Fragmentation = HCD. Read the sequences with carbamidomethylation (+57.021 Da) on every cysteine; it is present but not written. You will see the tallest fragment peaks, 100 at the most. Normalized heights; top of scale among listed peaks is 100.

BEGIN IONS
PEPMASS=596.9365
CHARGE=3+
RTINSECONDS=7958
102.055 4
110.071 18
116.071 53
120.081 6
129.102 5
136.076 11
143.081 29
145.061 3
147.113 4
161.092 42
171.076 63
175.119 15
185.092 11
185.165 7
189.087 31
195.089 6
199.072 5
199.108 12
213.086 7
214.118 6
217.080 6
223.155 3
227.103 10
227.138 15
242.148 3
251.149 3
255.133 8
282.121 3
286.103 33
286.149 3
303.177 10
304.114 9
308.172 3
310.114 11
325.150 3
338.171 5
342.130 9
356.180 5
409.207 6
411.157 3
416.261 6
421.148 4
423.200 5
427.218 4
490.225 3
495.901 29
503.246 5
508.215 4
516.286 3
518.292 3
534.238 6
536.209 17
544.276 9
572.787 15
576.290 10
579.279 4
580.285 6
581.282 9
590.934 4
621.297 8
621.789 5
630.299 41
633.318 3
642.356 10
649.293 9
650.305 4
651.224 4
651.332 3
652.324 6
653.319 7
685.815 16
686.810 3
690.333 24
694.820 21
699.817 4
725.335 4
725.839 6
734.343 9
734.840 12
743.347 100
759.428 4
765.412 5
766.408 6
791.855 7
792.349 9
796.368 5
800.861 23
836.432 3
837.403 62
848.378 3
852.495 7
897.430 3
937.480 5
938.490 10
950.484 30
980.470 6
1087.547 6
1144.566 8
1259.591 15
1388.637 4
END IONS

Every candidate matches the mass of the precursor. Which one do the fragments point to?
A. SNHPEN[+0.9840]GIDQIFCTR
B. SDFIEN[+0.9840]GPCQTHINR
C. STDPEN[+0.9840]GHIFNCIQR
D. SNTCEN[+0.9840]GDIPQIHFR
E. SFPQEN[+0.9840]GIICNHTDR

STDPEN[+0.9840]GHIFNCIQR, labeled C. The number of matched b and y ions is 2 for A, 1 for B, 19 for C, 1 for D and 2 for E.

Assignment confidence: 0.99
Ion assignments: 743.347 y(12) 2+; 171.076 b(2)-H2O; 837.403 y(6); 161.092 a(2); 630.299 y(10) 2+; 286.103 b(3)-H2O; 189.087 b(2); 950.484 y(7); 495.901 y(12) 3+; 690.333 y(5); 800.861 y(13) 2+; 694.820 y(11) 2+; 110.071 H immonium; 536.209 internal PEN[+0.9840]GH; 685.815 y(11)-H2O 2+; 1259.591 y(10); 572.787 y(9) 2+; 175.119 y(1); 734.840 y(12)-NH3 2+; 199.108 internal PE-CO; 185.092 internal DP-CO; 310.114 internal N[+0.9840]GH; 227.103 internal PE; 576.290 y(4); 303.177 y(2); 342.130 internal DPE; 544.276 y(8) 2+; 304.114 b(3); 734.343 y(12)-H2O 2+; 792.349 y(13)-NH3 2+; 649.293 internal PEN[+0.9840]GHI; 1144.566 y(9); 213.086 internal DP; 791.855 y(13)-H2O 2+; 120.081 F immonium; 1087.547 y(8); 195.089 internal GH; 416.261 y(3); 217.080 internal TD; 423.200 internal N[+0.9840]GHI; 621.789 y(10)-NH3 2+; 199.072 internal TD-H2O; 590.934 p-H2O 3+; 1388.637 y(11); 102.055 E immonium; 308.172 internal GHI; 411.157 b(8)-H2O 2+; 286.149 y(2)-NH3; 242.148 internal IQ; 251.149 internal HI; 223.155 internal HI-CO